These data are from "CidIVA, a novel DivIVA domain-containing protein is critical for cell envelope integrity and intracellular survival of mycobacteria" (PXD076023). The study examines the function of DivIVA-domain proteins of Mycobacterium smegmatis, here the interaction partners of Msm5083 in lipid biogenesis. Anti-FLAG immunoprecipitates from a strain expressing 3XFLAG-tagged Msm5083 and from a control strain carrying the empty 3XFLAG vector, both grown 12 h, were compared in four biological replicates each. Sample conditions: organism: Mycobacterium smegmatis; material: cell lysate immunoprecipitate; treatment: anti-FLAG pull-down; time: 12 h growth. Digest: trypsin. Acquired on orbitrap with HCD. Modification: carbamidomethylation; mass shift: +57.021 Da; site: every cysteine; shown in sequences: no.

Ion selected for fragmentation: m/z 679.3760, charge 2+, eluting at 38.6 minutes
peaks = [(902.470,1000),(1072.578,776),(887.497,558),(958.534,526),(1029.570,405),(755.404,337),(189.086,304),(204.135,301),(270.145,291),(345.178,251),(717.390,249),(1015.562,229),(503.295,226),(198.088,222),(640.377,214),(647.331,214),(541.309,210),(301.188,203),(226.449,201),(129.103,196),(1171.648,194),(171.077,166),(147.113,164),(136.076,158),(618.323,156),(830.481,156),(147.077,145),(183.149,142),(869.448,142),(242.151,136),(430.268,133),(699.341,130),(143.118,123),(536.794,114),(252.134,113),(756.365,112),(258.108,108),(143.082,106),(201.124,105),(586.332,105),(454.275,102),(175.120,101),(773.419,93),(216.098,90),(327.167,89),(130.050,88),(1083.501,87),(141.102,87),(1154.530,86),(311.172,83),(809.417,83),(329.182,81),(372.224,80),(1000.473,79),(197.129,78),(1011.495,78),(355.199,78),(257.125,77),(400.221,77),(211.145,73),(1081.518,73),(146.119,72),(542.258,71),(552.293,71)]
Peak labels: 175.120 (y1); 503.295 (y5); 618.323 (y6); 717.390 (y7); 830.481 (y8); 887.497 (y9); 958.534 (y10); 1029.570 (y11); 216.098 (b3); 329.182 (b4); 400.221 (b5); 198.088 (b3-H2O); 311.172 (b4-H2O); 301.188 (a4); 372.224 (a5); 242.151 (int GLA)
Putative peptide: ASGLAAGIVDAGLSR
Estimated probability: 99%
Alternatives: none
Precursor error: +1.0 ppm
Backbone bonds with an ion: 9 of 14
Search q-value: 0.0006